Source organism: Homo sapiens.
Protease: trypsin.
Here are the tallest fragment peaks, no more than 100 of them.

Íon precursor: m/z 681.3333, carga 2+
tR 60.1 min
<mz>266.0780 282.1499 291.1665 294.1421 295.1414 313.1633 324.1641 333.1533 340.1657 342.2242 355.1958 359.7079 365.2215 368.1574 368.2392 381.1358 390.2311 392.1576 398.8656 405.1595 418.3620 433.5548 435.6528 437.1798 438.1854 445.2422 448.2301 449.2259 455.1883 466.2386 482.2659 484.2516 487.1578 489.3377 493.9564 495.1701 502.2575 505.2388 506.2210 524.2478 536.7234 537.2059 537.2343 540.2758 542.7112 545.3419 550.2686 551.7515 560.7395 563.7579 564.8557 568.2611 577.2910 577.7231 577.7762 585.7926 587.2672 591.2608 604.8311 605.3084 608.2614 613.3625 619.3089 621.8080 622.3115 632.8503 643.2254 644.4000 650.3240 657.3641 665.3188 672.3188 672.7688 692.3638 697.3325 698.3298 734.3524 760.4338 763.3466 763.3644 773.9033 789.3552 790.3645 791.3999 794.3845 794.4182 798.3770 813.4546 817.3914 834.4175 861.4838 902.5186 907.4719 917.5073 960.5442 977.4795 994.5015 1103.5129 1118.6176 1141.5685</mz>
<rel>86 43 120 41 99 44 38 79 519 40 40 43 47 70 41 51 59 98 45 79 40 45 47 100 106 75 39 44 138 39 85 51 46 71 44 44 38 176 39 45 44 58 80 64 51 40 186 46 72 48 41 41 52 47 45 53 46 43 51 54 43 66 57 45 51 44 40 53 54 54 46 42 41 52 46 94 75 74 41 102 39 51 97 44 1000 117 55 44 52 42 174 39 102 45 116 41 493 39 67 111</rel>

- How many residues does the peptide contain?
  11 residues in total.

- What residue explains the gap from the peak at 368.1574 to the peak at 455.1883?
  Subtraction gives 87.0309, which matches the residue mass of serine (S) (87.0320).

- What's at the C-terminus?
  Lysine (K).

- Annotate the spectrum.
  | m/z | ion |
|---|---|
| 291.1665 | y3 +GSK |
| 390.2311 | y4 +V |
| 550.2686 | y5 +C[Carbamidomethyl] |
| 697.3325 | y6 +F |
| 794.3845 | y7 +P |
| 907.4719 | y8 +L |
| 994.5015 | y9 +S |
| 1141.5685 | y10 +F |
| 368.1574 | b2 +[Carbamidomethyl]-YF |
| 455.1883 | b3 +S |
| 665.3188 | b5 +LP |
| 445.2422 | y8-H2O^2 |
| 977.4795 | y9-NH3 |
| 437.1798 | b3-H2O |
| 340.1657 | a2 |
| 672.3188 | parent-H2O^2 |
| 405.1595 | internal-PFC[Carbamidomethyl] |

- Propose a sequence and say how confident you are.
  * [Carbamidomethyl]-YFSLPFC[Carbamidomethyl]VGSK: very likely

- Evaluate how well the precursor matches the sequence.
  With a calculated m/z of 681.3316, the error comes to +2.6 ppm.